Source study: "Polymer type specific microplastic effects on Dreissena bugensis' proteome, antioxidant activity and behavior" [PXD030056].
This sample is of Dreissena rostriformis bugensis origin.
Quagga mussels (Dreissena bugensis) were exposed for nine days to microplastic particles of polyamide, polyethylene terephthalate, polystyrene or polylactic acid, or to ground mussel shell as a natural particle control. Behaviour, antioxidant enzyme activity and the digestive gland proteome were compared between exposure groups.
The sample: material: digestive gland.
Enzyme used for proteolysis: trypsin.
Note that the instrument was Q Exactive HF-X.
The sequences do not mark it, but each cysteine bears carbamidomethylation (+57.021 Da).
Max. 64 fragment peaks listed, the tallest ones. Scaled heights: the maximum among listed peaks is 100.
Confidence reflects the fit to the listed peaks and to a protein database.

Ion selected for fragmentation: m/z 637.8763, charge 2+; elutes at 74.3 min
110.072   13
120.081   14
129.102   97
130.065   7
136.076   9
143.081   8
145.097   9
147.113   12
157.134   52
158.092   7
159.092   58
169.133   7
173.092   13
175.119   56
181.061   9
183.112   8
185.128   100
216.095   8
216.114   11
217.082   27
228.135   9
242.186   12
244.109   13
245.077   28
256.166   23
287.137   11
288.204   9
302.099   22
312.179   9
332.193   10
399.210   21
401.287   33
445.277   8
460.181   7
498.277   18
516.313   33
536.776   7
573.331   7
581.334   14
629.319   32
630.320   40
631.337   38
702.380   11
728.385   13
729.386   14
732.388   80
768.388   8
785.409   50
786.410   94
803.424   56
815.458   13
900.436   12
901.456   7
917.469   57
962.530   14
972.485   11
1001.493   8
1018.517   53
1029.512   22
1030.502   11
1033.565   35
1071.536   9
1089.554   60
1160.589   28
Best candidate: IKAFLEQLGQK [90%]
Modifications: none
Share of listed intensity explained: 15%
Backbone bonds with an ion: 9 of 10
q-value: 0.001
Source protein: Uncharacterized protein (DPMN_004526, A0A9D4RVZ9)
Measured neutral mass: 1273.738 Da
Residues the ladder does not order: G9-Q10
Peak annotations: 120.081 (imm. F), 129.102 (y1-H2O), 147.113 (y1), 242.186 (b2), 332.193 (y3), 445.277 (y4), 573.331 (y5), 581.334 (y10 2+), 702.380 (y6), 815.458 (y7), 962.530 (y8), 1033.565 (y9)